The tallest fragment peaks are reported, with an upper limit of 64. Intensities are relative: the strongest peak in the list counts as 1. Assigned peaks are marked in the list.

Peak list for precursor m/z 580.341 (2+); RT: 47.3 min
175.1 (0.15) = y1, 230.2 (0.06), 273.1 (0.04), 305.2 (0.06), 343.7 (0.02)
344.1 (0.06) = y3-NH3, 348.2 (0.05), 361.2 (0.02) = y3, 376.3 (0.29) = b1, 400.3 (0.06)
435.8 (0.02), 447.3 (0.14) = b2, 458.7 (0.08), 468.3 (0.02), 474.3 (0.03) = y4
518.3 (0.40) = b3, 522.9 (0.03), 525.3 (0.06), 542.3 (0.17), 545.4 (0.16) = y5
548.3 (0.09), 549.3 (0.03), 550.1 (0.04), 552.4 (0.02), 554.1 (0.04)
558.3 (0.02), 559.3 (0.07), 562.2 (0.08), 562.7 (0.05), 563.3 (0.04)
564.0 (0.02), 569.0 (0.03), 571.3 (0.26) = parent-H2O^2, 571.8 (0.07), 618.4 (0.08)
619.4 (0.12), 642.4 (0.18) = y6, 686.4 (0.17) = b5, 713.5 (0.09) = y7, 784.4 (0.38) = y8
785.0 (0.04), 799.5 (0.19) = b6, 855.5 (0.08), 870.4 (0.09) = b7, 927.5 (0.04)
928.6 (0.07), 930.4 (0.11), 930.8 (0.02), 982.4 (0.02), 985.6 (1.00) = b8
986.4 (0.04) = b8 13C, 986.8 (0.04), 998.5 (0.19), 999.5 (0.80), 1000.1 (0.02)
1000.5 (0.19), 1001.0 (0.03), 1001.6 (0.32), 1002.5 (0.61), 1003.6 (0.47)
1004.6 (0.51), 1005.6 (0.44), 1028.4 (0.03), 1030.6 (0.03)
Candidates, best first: {"[TMTpro]-AAAPALADR": "99%"}
Calculated monoisotopic mass: 1158.6682 Da; Explained intensity: 40%; Bond coverage: 8 of 8; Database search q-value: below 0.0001

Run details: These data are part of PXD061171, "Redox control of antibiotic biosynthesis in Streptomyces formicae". The sample was sourced from Streptomyces formicae. Proteins were subjected to digestion with trypsin. Data were collected with CID fragmentation on Orbitrap Eclipse. Fragment masses are of low resolution, good to about 0.5 m/z.